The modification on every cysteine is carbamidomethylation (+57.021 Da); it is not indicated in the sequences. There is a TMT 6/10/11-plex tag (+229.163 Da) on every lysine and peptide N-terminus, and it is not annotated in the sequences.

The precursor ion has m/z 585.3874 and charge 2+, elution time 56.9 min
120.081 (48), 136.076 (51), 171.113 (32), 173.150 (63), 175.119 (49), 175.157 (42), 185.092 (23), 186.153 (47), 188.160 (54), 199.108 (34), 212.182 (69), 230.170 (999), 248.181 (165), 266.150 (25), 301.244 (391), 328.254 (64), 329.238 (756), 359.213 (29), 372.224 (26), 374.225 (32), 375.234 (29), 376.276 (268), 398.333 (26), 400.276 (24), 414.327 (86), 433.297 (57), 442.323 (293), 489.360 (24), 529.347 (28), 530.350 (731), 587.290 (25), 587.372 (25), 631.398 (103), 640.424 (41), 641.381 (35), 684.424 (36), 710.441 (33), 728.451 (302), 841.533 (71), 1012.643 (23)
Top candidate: VIPTPGK [near certain]
Modifications: only the fixed ones; Chemical formula: C49[13C]8H98N10[15N]2O13; Monoisotopic mass: 1168.7585 Da; Error: +1.5 ppm; Cleavages seen: 6 of 6; Neutral mass: 1168.760 Da; Residues the ladder does not order: none
Peak identities:
mz,ion
171.113,int(PT-CO)
199.108,int(PT)
230.170,tag ion
301.244,a1
329.238,b1
376.276,y1
414.327,a2
433.297,y2
442.323,b2
530.350,y3
631.398,y4
640.424,b4
710.441,y5-H2O
728.451,y5
841.533,y6

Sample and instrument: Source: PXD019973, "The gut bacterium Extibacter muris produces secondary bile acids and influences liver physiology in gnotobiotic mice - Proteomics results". Sample source (organism): Mus musculus. Recorded for this sample: material: liver. Enzyme used for proteolysis: trypsin. Mass spectrometer used: Q Exactive HF.